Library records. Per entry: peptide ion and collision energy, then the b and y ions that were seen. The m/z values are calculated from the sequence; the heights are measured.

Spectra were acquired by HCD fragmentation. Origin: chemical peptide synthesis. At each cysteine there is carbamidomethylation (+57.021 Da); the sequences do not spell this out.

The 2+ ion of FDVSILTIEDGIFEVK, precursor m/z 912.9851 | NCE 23
{"mz": 147.113, "int": 13.3} <y1>
{"mz": 246.181, "int": 13.7} <y2>
{"mz": 263.103, "int": 20.5} <b2>
{"mz": 362.171, "int": 17.8} <b3>
{"mz": 375.224, "int": 10.9} <y3>
{"mz": 449.203, "int": 19.4} <b4>
{"mz": 522.292, "int": 20.6} <y4>
{"mz": 562.287, "int": 25.0} <b5>
{"mz": 635.376, "int": 2.9} <y5>
{"mz": 675.371, "int": 15.6} <b6>
{"mz": 692.398, "int": 13.9} <y6>
{"mz": 776.419, "int": 8.7} <b7>
{"mz": 781.937, "int": 3.2} <y14++>
{"mz": 807.425, "int": 21.7} <y7>
{"mz": 839.451, "int": 2.4} <y15++>
{"mz": 889.503, "int": 6.8} <b8>
{"mz": 936.467, "int": 67.5} <y8>
{"mz": 1018.546, "int": 3.1} <b9>
{"mz": 1049.551, "int": 46.5} <y9>
{"mz": 1150.599, "int": 100.0} <y10>
{"mz": 1263.683, "int": 89.8} <y11>
{"mz": 1376.767, "int": 13.4} <y12>
{"mz": 1463.799, "int": 17.2} <y13>
{"mz": 1579.789, "int": 2.7} <b14>

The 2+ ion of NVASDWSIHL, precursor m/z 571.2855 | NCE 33
{"mz": 132.102, "int": 6.7} <y1>
{"mz": 214.119, "int": 55.5} <b2>
{"mz": 269.161, "int": 100.0} <y2>
{"mz": 285.156, "int": 13.7} <b3>
{"mz": 372.188, "int": 1.3} <b4>
{"mz": 382.245, "int": 14.9} <y3>
{"mz": 469.277, "int": 15.3} <y4>
{"mz": 655.356, "int": 21.5} <y5>
{"mz": 770.383, "int": 9.6} <y6>
{"mz": 857.415, "int": 25.5} <y7>
{"mz": 928.452, "int": 69.9} <y8>
{"mz": 1027.521, "int": 1.2} <y9>

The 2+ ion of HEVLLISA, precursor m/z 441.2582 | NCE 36
{"mz": 177.087, "int": 85.7} <y2>
{"mz": 267.109, "int": 68.2} <b2>
{"mz": 290.171, "int": 1.1} <y3>
{"mz": 366.177, "int": 64.7} <b3>
{"mz": 479.261, "int": 100.0} <b4>
{"mz": 592.345, "int": 59.2} <b5>
{"mz": 705.429, "int": 4.1} <b6>

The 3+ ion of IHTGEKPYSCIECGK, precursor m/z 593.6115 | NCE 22
{"mz": 147.113, "int": 0.7} <y1>
{"mz": 204.134, "int": 1.1} <y2>
{"mz": 251.150, "int": 35.9} <b2>
{"mz": 352.198, "int": 5.5} <b3>
{"mz": 364.165, "int": 2.7} <y3>
{"mz": 382.208, "int": 0.4} <b7++>
{"mz": 383.665, "int": 0.5} <y6++>
{"mz": 463.740, "int": 1.9} <b8++>
{"mz": 493.208, "int": 1.6} <y4>
{"mz": 507.256, "int": 0.9} <b9++>
{"mz": 538.262, "int": 0.7} <b5>
{"mz": 557.239, "int": 5.3} <y9++>
{"mz": 587.271, "int": 3.5} <b10++>
{"mz": 606.292, "int": 1.6} <y5>
{"mz": 621.286, "int": 2.1} <y10++>
{"mz": 643.814, "int": 0.7} <b11++>
{"mz": 666.357, "int": 1.6} <b6>
{"mz": 685.808, "int": 0.6} <y11++>
{"mz": 708.335, "int": 1.4} <b12++>
{"mz": 714.318, "int": 14.3} <y12++>
{"mz": 764.842, "int": 100.0} <y13++>
{"mz": 766.322, "int": 1.4} <y6>
{"mz": 788.350, "int": 0.4} <b13++>
{"mz": 816.861, "int": 1.1} <b14++>
{"mz": 833.372, "int": 1.9} <y14++>
{"mz": 853.354, "int": 2.8} <y7>
{"mz": 1016.418, "int": 0.6} <y8>
{"mz": 1113.470, "int": 4.2} <y9>

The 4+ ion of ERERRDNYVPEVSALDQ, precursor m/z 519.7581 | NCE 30
{"mz": 147.076, "int": 100.0} <y1>
{"mz": 262.103, "int": 63.3} <y2>
{"mz": 286.151, "int": 2.8} <b2>
{"mz": 364.202, "int": 1.3} <b5++>
{"mz": 373.848, "int": 2.7} <b8+++>
{"mz": 406.871, "int": 8.8} <b9+++>
{"mz": 415.194, "int": 1.6} <b3>
{"mz": 421.715, "int": 7.0} <b6++>
{"mz": 439.222, "int": 4.1} <b10+++>
{"mz": 478.736, "int": 1.7} <b7++>
{"mz": 482.236, "int": 51.9} <b11+++>
{"mz": 515.259, "int": 41.2} <b12+++>
{"mz": 544.269, "int": 61.6} <b13+++>
{"mz": 560.268, "int": 5.0} <b8++>
{"mz": 567.948, "int": 17.6} <b14+++>
{"mz": 605.643, "int": 3.5} <b15+++>
{"mz": 609.802, "int": 30.5} <b9++>
{"mz": 643.985, "int": 57.9} <b16+++>
{"mz": 658.329, "int": 4.3} <b10++>
{"mz": 722.850, "int": 64.2} <b11++>
{"mz": 772.384, "int": 28.6} <b12++>
{"mz": 815.900, "int": 13.2} <b13++>
{"mz": 842.423, "int": 14.6} <b6>
{"mz": 851.419, "int": 81.4} <b14++>